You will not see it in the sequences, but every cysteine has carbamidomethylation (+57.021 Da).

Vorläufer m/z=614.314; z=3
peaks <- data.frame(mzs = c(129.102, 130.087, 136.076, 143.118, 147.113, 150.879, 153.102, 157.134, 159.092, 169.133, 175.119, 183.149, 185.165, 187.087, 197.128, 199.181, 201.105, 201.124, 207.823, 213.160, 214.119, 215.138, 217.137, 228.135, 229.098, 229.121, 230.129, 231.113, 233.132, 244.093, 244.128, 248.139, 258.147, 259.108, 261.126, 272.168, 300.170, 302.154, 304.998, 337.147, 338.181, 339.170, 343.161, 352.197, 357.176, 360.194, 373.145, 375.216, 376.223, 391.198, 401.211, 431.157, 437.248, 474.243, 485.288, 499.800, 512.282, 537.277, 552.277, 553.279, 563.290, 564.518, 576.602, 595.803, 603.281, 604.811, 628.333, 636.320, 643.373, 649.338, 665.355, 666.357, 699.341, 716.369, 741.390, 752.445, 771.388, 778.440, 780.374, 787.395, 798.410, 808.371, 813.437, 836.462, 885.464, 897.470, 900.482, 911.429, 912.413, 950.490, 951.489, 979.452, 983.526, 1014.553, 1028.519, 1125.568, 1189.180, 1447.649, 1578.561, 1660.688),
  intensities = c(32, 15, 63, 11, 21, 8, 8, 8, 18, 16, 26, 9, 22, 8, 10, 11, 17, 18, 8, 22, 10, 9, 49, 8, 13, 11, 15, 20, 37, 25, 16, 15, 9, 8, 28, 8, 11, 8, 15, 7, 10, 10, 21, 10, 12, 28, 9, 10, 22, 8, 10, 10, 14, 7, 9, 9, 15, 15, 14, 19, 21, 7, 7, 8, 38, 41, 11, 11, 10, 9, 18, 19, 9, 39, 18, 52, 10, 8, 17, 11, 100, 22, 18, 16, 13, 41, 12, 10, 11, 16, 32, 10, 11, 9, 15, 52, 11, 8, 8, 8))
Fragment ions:
  147.113 y1 +K
  512.282 y4 +HLD
  741.390 y7 +GAT
  798.410 y8 +G
  897.470 y9 +V
  1028.519 y10 +M
  1125.568 y11 +P
  563.290 y11²⁺
  261.126 b2 +M(ox)L
  360.194 b3 +V
  474.243 b4 +N
  603.281 b5 +E
  716.369 b6 +L
  129.102 y1-H2O
  130.087 y1-NH3
  244.128 y2-H2O
  666.357 y6-H2O
  391.198 y8-NH3²⁺
  197.128 b2-CH4SO
  699.341 b6-NH3
  233.132 a2
  214.119 internal VGG
  343.161 internal VNE
  352.197 internal THL
  357.176 internal NEL
Ranked matches:
1. M(ox)LVNELPMVGGATHLDK [near certain, 99%]
Modified residues: oxidation on M1
Formula: C79H133N21O25S2
Calculated mass: 1839.9223 Da
Backbone bonds with an ion: 11 of 16
Specificity: one end was not made by the enzyme

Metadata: Enzymatic digestion was performed using trypsin. Note that the data were acquired on Q Exactive HF-X with HCD fragmentation.